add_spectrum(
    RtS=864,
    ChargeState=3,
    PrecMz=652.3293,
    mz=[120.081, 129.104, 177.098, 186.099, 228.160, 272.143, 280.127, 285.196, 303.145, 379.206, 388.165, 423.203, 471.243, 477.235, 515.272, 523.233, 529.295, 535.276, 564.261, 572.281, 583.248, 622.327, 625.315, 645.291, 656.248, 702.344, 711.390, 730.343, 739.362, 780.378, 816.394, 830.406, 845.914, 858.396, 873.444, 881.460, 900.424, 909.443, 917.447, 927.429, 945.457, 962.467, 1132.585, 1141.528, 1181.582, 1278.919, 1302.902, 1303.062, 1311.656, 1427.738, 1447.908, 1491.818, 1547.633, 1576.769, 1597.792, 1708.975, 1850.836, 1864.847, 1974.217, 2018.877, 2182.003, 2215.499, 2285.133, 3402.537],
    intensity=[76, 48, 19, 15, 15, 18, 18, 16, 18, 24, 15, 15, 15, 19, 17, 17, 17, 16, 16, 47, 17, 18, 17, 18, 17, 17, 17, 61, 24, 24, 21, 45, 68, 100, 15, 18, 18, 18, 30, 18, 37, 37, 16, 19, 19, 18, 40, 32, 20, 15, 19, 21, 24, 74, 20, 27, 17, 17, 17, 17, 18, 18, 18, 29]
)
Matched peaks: Imm-F (120.081); y4 (379.206); y6 (535.276); b5 (572.281); y7 (622.327); b13-17(2+) (702.344); b7 (730.343); b14(2+) (739.362); b15-17(2+) (780.378); a8 (830.406); b17(2+) (845.914); b8 (858.396); a9 (917.447); b9-18 (927.429); b9 (945.457); b15 (1576.769)
Likeliest peptide: RAQSESAQSKM[Oxidation]LSGVGGFV [99%]
Modified residues: oxidation on M11
Theoretical neutral mass: 1953.9578 Da
Precursor error: +4.2 ppm
Matched intensity: 42%
Backbone bonds with an ion: 9 of 18
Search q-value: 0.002
From protein: HLA class II histocompatibility antigen, DR beta 5 chain (HLA-DRB5, Q30154)
Residues the ladder does not order: R1-E5, S6-A7, K10-L12, F18-V19

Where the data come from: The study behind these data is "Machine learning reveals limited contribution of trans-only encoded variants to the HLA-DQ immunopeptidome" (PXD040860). The sample derives from Homo sapiens. Sample conditions: run type: fraction series; strain: IHW09013; material: HLA-homozygous B lymphoblastoid cells; medium: RPMI with 15% fetal bovine serum and sodium pyruvate; extract: HLA-DQ-bound peptides (SPVL3 antibody affinity eluate); fraction: RP-HPLC fraction 22. Protease treatment was omitted before the peptides were measured. Measured on TripleTOF 5600.